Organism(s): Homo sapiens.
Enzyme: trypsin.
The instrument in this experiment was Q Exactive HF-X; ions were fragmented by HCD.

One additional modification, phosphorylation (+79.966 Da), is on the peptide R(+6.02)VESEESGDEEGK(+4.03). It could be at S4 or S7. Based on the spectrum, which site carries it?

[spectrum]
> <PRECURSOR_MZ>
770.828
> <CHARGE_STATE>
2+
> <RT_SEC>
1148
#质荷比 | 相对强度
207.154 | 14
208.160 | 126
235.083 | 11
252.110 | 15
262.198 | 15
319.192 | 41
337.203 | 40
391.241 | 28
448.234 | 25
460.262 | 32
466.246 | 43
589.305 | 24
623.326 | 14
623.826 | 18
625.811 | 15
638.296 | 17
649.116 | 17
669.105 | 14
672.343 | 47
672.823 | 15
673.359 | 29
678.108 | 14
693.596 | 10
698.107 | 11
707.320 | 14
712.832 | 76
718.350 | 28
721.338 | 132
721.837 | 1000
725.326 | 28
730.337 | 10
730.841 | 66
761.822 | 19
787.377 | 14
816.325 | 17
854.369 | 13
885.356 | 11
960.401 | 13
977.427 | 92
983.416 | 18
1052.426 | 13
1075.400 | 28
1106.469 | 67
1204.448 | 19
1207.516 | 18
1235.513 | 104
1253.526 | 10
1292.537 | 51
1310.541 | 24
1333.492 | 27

The modification is on S4: R(+6.02)VES(+79.97)EESGDEEGK(+4.03). Take y7 at 725.326, b6 at 816.325 and y9 at 983.416: this evidence fits S4 and not S7.

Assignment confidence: 0.99
Peak assignments:
208.16	y2
262.20	b2
319.19	y3-H2O
337.20	y3
391.24	b3
448.23	y4-H2O
460.26	b4-H3PO4
466.25	y4
589.31	b5-H3PO4
638.30	y6
707.32	y7-H2O
718.35	b6-H3PO4
721.84	p-H3PO4++
725.33	y7
761.82	p-H2O++
816.33	b6
854.37	y8
977.43	b9-H3PO4
983.42	y9
1052.43	y10-H3PO4
1075.40	b9
1106.47	b10-H3PO4
1204.45	b10
1235.51	b11-H3PO4
1292.54	b12-H3PO4
1333.49	b11